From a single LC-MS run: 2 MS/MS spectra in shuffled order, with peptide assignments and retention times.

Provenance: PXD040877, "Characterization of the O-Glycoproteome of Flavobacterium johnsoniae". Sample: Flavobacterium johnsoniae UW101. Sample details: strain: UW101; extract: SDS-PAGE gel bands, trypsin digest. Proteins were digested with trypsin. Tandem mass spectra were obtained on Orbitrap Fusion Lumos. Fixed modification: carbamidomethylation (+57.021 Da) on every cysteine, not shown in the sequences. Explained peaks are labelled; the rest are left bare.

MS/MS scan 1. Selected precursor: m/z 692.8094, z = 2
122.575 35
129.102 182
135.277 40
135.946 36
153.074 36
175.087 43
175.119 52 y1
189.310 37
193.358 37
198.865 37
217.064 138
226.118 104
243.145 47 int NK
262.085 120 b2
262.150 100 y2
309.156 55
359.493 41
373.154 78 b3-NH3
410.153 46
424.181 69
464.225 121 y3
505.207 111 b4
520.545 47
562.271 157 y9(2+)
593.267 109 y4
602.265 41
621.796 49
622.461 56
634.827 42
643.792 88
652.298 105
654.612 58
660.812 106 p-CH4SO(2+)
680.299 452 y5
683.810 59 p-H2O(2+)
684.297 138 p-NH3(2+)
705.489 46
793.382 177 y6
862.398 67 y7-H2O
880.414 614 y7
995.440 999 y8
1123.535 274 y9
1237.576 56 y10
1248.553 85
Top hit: M[Oxidation]NKDSISEW[Oxidation]SR
Assignment confidence: 0.90
Eluted at 23.6 min

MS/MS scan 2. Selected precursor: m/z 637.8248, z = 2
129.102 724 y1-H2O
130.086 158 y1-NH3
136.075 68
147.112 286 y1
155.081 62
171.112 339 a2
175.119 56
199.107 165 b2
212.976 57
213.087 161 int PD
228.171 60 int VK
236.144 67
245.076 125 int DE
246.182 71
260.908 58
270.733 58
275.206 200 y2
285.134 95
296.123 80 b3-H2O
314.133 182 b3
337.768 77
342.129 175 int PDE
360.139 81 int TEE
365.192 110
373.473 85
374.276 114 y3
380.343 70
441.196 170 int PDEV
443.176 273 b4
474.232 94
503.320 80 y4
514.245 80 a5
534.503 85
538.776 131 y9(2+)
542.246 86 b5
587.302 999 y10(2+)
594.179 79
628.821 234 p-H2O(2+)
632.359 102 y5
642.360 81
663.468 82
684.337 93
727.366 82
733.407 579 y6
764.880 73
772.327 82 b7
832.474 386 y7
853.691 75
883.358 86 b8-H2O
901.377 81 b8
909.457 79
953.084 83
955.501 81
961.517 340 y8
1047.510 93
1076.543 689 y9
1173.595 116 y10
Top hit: TPDEVTEEVKK
Assignment confidence: 0.99
Eluted at 22.5 min